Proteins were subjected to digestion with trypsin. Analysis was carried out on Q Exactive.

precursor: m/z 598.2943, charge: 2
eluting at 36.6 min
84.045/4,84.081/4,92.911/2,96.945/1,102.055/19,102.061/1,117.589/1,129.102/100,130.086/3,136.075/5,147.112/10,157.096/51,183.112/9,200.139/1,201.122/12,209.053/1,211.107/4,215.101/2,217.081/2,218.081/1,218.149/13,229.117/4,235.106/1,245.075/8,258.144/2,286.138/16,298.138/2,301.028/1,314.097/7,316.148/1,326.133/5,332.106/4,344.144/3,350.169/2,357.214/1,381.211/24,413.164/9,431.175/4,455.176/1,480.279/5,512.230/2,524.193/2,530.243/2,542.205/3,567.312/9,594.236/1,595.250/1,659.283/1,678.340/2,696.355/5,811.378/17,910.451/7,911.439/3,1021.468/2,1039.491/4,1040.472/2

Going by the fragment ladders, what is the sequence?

Precursor m/z 598.2943 at 2+ works out to 1194.574 Da neutral mass.

We read the y series from the C-terminus, starting from water plus a proton (19.018):
y1 147.112: +128.094 = K
y2 218.149: +71.037 = A
y3 381.211: +163.062 = Y
y4 480.279: +99.068 = V
y5 567.312: +87.033 = S
y6 696.355: +129.043 = E
y7 811.378: +115.023 = D
y8 910.451: +99.073 = V
y9 1039.491: +129.040 = E
MH+ - last y ion: 156.09 = a gap (could be R, or G + V, in either order)

From a start of one proton (1.007), the b ions read from the N-terminal end:
b? 157.096: +156.089 = a gap (could be R, or G + V, in either order)
b? 286.138: +129.042 = E

Putting the steps together: [156.089 Da]EVDESVYAK. This is not a full sequence.

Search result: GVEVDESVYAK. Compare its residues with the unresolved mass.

- GV: calculated 156.090, observed 156.089
Its calculated mass is 1194.577 Da, and the precursor gives 1194.574.

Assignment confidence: very high
Explained peaks:
* 147.112 = y1
* 218.149 = y2
* 381.211 = y3
* 480.279 = y4
* 567.312 = y5
* 696.355 = y6
* 811.378 = y7
* 910.451 = y8
* 1039.491 = y9
* 157.096 = b2
* 286.138 = b3
* 130.086 = y1-NH3
* 200.139 = y2-H2O
* 201.122 = y2-NH3
* 678.340 = y6-H2O
* 1021.468 = y9-H2O
* 129.102 = a2
* 258.144 = a3
* 211.107 = int(VE-H2O)
* 215.101 = int(VD)
* 217.081 = int(ES)
* 229.117 = int(VE)
* 235.106 = int(YA)
* 245.075 = int(DE)
* 298.138 = int(ESV-H2O)
* 314.097 = int(DES-H2O)
* 316.148 = int(ESV)
* 326.133 = int(EVD-H2O)
* 332.106 = int(DES)
* 344.144 = int(EVD)
* 350.169 = int(SVY)
* 431.175 = int(VDES)
* 84.045 = imm(E-H2O)
* 84.081 = imm(K-NH3)
* 102.055 = imm(E)
* 136.075 = imm(Y)